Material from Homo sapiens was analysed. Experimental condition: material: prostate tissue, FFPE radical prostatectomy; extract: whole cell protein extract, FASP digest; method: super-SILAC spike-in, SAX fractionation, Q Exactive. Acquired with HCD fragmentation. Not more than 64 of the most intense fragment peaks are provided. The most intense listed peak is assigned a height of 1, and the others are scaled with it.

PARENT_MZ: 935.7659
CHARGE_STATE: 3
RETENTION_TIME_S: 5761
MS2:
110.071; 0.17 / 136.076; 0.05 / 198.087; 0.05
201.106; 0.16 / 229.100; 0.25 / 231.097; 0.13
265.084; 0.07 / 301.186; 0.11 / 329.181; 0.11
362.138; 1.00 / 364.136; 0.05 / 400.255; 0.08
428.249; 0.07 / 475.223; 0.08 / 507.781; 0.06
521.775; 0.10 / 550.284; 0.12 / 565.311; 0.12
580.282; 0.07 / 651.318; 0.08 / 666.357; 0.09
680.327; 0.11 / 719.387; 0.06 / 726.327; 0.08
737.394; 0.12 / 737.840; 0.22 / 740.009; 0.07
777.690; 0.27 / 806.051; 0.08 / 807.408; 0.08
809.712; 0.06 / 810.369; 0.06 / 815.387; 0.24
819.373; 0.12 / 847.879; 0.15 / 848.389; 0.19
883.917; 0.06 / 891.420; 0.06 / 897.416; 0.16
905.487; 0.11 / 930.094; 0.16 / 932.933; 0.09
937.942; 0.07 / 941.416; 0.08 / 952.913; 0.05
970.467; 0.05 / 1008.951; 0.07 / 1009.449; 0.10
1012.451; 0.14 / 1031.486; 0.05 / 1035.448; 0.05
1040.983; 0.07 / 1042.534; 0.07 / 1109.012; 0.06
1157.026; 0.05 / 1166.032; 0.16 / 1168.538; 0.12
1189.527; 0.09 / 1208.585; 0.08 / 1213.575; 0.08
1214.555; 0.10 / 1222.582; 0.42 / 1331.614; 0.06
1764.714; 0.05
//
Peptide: GTGLVHTAPAHGMEDYGVASQHNLPMD [0.99]
PTMs: none
Chemical formula: C119H181N35O40S2
Calculated mass: 2804.2646 Da
Explained intensity: 71%
Protein: Isoleucine--tRNA ligase, mitochondrial (IARS2, Q9NSE4)
Neutral mass: 2804.276 Da
Peak identities: y2 265.08, y3 362.14, y4 475.22, y6 726.33, y8 941.42, y9 1012.45, y11 1168.54, y12 1331.61, y22++ 1189.53, b4 329.18, b5 428.25, b6 565.31, b7 666.36, b8 737.39, b10 905.49, b11 1042.53, b11++ 521.78, b12++ 550.28, b14++ 680.33, b15++ 737.84, b16++ 819.37, b17++ 847.88, b18++ 897.42, b19++ 932.93, b22++ 1109.01, b23++ 1166.03, b24++ 1222.58, b3-H2O 198.09, b8-H2O 719.39, b16-H2O++ 810.37, b21-H2O++ 1031.49, b23-H2O++ 1157.03, b24-H2O++ 1213.58, a4 301.19, a5 400.26, prec-NH3+++ 930.09, internal-PM-CO 201.11, internal-PM 229.10, imm H 110.07, imm Y 136.08